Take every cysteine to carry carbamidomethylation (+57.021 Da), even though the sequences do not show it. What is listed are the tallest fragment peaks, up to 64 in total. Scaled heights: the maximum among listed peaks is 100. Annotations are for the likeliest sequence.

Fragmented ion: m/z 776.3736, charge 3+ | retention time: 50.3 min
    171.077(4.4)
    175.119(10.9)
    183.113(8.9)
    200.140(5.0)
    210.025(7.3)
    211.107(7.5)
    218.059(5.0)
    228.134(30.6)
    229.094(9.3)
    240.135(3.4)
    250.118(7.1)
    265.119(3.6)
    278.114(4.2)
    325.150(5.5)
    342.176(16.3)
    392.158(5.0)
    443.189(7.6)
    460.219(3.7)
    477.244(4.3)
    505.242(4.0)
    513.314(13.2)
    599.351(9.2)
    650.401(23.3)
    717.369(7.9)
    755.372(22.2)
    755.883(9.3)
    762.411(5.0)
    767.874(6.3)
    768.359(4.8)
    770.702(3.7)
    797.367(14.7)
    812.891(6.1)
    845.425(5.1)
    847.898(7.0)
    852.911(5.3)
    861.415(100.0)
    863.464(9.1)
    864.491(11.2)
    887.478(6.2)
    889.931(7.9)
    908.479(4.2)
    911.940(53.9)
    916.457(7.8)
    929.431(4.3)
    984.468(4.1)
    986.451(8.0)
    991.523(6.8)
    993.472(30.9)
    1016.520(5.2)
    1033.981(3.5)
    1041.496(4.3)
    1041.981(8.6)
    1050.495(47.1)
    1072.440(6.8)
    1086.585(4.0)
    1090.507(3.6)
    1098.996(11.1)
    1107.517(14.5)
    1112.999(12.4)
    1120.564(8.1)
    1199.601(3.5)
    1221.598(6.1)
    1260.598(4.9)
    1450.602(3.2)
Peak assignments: a2 (200.140), b2-NH3 (211.107), b2 (228.134), int NN (229.094), int NY-CO (250.118), int YT (265.119), int NY (278.114), b3-NH3 (325.150), b3 (342.176), int NNY (392.158), a4 (477.244), b4 (505.242), y5 (650.401), y12++ (755.372), parent-NH3+++ (770.702), y13++ (812.891), y14-NH3++ (852.911), y14++ (861.415), y7 (864.491), y15++ (911.940), y16-H2O++ (984.468), y16++ (993.472), y17-H2O++ (1041.496), y17-NH3++ (1041.981), y17++ (1050.495), y18-NH3++ (1098.996), y18++ (1107.517)
Best candidate: INNYTPDMNREDVDYAIRK (confidence 99%)
Calculated mass: 2326.1012 Da
Precursor mass error: -1.0 ppm
Explained intensity: 64%
Cleavages seen: 9 of 18
Source protein: Macrophage metalloelastase (MMP12, P39900)
Neutral mass: 2326.099 Da

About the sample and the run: Organism: Homo sapiens. Conditions of this sample: material: lung tissue; clinical group: lung adenocarcinoma tumor; method: nanoLC-MS/MS, Q Exactive Plus, data-dependent, label-free. Digestion enzyme: trypsin. Which fragmentation method? HCD.